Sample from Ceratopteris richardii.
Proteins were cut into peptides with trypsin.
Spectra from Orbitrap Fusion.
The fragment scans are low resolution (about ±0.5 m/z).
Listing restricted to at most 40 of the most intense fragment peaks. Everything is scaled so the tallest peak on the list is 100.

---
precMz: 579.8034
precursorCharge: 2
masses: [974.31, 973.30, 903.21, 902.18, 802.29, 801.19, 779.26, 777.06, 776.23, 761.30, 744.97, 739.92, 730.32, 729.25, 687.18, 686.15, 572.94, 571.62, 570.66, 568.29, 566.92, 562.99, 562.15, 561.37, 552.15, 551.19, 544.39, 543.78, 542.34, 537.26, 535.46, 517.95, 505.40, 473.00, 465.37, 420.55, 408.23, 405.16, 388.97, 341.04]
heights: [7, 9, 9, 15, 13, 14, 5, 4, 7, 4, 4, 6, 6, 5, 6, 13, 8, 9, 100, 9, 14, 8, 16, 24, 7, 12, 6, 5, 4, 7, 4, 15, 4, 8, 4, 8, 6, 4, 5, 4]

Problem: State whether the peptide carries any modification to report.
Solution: None.

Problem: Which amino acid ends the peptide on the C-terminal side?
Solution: Lysine (K)

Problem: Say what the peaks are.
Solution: {"341.04": "b4-NH3", "388.97": "y3", "473.00": "b5", "570.66": "precursor-H2O++", "686.15": "y6", "687.18": "y6 isotope", "801.19": "y7", "902.18": "y8", "903.21": "y8 isotope", "973.30": "y9", "974.31": "y9 isotope"}

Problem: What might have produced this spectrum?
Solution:
#1 ANATDPTVLEK: 0.99

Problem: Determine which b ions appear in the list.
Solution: b5.

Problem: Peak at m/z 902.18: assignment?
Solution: m/z 902.18 is due to y8, that is, the last 8 residues (TDPTVLEK), charge 1+.